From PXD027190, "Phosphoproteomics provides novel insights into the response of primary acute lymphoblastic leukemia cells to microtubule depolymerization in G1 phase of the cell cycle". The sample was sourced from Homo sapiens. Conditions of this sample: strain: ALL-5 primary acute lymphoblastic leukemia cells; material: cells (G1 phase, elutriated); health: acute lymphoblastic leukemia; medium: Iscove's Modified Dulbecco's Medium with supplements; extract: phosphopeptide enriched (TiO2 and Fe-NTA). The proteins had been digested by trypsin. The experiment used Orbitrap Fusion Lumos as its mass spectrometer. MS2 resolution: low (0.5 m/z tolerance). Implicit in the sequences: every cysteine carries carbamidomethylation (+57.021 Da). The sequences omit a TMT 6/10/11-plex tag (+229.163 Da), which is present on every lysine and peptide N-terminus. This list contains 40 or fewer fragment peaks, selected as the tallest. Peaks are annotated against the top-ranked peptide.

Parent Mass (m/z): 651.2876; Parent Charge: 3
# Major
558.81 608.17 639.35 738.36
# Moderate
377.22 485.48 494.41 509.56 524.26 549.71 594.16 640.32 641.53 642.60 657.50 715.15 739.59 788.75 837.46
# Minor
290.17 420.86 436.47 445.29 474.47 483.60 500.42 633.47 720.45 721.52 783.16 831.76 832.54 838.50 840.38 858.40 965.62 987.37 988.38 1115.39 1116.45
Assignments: 290.17 -> y2 | 377.22 -> y3 | 445.29 -> b7-H3PO4++ | 485.48 -> b7-H2O++ | 494.41 -> b7++ | 509.56 -> b8-H3PO4++ | 524.26 -> y4 | 549.71 -> b8-H2O++ or b8-NH3++ | 608.17 -> b9++ or b10-H3PO4++ | 639.35 -> y5 | 640.32 -> y5 13C | 657.50 -> b10++ | 715.15 -> b11++ | 720.45 -> y6-H2O | 738.36 -> y6 | 783.16 -> b13-H3PO4++ | 788.75 -> b12++ | 837.46 -> y7 | 838.50 -> y7 13C | 858.40 -> b6 | 965.62 -> y8 | 987.37 -> b7 | 988.38 -> b7 13C | 1115.39 -> b8 | 1116.45 -> b8 13C
Peptide call: SSGS[Phospho]ETEQVVDFSDR (uncertain, 40%); or S[Phospho]SGSETEQVVDFSDR (outside chance, 25%); or SS[Phospho]GSETEQVVDFSDR (outside chance, 25%); or SSGSET[Phospho]EQVVDFSDR (outside chance, 5%)
From protein: Histone acetyltransferase KAT7 (KAT7, O95251)
Protein's organism: Homo sapiens
Measured neutral mass: 1950.841 Da